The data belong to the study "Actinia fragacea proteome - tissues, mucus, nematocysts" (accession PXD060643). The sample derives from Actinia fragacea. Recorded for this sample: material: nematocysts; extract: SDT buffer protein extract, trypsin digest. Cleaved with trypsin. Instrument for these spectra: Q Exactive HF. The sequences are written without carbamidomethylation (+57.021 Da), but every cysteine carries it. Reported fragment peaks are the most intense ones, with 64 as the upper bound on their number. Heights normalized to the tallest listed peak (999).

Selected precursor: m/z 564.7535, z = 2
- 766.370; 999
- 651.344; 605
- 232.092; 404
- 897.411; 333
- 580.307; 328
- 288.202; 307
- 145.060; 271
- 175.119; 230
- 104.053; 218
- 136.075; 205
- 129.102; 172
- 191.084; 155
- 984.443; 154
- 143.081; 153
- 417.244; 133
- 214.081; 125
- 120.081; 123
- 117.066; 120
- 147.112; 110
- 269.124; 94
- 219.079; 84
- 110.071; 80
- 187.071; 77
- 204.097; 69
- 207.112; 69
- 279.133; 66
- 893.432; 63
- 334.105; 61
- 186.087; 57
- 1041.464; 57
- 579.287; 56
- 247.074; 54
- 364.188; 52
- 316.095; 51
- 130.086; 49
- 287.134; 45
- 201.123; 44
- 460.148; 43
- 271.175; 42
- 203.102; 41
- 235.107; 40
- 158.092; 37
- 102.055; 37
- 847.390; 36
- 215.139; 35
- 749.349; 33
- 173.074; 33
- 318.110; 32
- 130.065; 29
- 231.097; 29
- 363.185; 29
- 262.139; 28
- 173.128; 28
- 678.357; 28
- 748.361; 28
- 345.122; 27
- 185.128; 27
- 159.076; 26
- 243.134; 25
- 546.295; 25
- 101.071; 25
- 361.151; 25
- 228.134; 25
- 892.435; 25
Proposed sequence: SGSMDAYELR
Probability: 0.99
PTMs: none; Monoisotopic mass: 1127.4917 Da; Mass error: +0.6 ppm; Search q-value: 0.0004; Protein match: Calpain-B-like isoform X1 (LOC116292719, A0A6P8HTG6); Residues: 591-600; Observed mass: 1127.492 Da; Peptide ends: one end was not made by the enzyme; Residues whose order the peaks leave open: none
Peak labels: 175.119 y1, 288.202 y2, 417.244 y3, 580.307 y4, 651.344 y5, 766.370 y6, 897.411 y7, 984.443 y8, 1041.464 y9, 145.060 b2, 232.092 b3, 158.092 y1-17, 271.175 y2-17, 748.361 y6-18, 749.349 y6-17, 214.081 b3-18, 345.122 b4-18, 460.148 b5-18, 117.066 a2, 204.097 a3, 159.076 internal DA-28, 187.071 internal DA, 191.084 internal SM-28, 207.112 internal AY-28, 215.139 internal EL-28, 219.079 internal SM, 235.107 internal AY, 243.134 internal EL, 247.074 internal MD, 316.095 internal SMD-18, 318.110 internal MDA, 334.105 internal SMD, 102.055 Imm-E, 104.053 Imm-M, 136.075 Imm-Y